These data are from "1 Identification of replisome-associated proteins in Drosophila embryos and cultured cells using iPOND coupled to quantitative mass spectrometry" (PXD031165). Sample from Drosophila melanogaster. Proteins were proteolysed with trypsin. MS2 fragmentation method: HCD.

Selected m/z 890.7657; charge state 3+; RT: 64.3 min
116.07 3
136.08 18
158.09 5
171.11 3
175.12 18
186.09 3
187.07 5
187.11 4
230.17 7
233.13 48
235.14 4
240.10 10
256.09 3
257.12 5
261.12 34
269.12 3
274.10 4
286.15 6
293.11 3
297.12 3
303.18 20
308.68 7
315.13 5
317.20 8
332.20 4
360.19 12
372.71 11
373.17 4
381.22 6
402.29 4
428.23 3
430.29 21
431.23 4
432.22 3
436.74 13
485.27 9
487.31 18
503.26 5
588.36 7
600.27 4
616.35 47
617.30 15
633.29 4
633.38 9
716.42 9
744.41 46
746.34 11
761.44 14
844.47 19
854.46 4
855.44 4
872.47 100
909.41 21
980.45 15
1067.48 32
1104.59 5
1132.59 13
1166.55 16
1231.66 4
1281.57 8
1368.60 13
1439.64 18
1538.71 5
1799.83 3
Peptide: [TMT6plex]-SIGEQQPYVASDVSAYENAEQR
ID confidence: 99%
Modified residues: a TMT 6/10/11-plex tag on the N-terminus | Elemental formula: C111[13C]4H177N30[15N]O42 | Monoisotopic mass: 2669.2772 Da | Precursor error: -0.7 ppm | Explained intensity: 87% | Bonds covered: 20 of 21 | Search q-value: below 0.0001 | From protein: GH05406p (mRpS30, Q9VXP3) | Protein positions: 450-471 | Order taken from the database: P7-Y8
Peak assignments: 136.08 [Imm-Y] | 158.09 [y1-NH3] | 171.11 [internal-IG] | 175.12 [y1] | 186.09 [internal-NA] | 187.07 [internal-GE] | 187.11 [internal-VS] | 230.17 [cleaved tag] | 233.13 [internal-PY-CO] | 256.09 [internal-ASD-H2O] | 257.12 [internal-QQ] | 261.12 [internal-PY] | 274.10 [internal-ASD] | 286.15 [y2-NH3] | 293.11 [internal-YE] | 297.12 [internal-GEQ-H2O] | 303.18 [y2] | 315.13 [internal-GEQ] | 317.20 [b1] | 360.19 [internal-PYV] | 373.17 [internal-VASD] | 402.29 [a2] | 430.29 [b2] | 431.23 [internal-PYVA] | 432.22 [y3] | 487.31 [b3] | 503.26 [y4] | 588.36 [a4] | 600.27 [y5-NH3] | 616.35 [b4] | 617.30 [y5] | 633.29 [internal-PYVASD] | 716.42 [a5] | 744.41 [b5] | 746.34 [y6] | 844.47 [a6] | 854.46 [b6-H2O] | 855.44 [b6-NH3] | 872.47 [b6] | 909.41 [y7] | 980.45 [y8] | 1067.48 [y9] | 1104.59 [a8] | 1132.59 [b8] | 1166.55 [y10] | 1231.66 [b9] | 1281.57 [y11] | 1368.60 [y12] | 1439.64 [y13] | 1538.71 [y14]